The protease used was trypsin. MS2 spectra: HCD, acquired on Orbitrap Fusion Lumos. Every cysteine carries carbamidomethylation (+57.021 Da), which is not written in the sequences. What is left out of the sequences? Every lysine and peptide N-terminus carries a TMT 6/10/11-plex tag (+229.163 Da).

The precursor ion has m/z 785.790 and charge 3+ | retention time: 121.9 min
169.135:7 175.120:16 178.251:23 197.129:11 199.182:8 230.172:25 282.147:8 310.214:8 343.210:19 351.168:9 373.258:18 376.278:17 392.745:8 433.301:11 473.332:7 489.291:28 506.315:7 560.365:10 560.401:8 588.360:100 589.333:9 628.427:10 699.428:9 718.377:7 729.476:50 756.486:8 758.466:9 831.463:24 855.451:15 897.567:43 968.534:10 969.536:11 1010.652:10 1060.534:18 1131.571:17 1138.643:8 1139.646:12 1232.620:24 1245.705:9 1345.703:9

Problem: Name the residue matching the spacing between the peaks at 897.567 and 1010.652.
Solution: The spacing comes out at 113.085. That corresponds to leucine or isoleucine (L/I), residue mass 113.084.

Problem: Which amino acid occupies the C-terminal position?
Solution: Arginine [R].

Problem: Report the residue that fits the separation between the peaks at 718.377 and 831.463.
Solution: The gap comes to 113.086. The residue that fits is leucine or isoleucine (L/I), residue mass 113.084.

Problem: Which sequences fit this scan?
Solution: TSAVPVIILTANDLETDVVR, 0.99

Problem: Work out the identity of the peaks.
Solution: 169.135 int. VP-CO, 175.120 y1, 197.129 int. VP, 230.172 cleaved tag, 310.214 int. PVI, 373.258 y3, 489.291 b3, 560.365 a4, 588.360 b4, 589.333 y5, 718.377 y6, 831.463 y7, 897.567 b7, 1010.652 b8, 1060.534 y9, 1131.571 y10, 1232.620 y11, 1345.703 y12

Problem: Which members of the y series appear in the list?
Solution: y1, y3, y5, y6, y7, y9, y10, y11 and y12.

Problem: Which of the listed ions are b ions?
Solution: b3, b4, b7 and b8.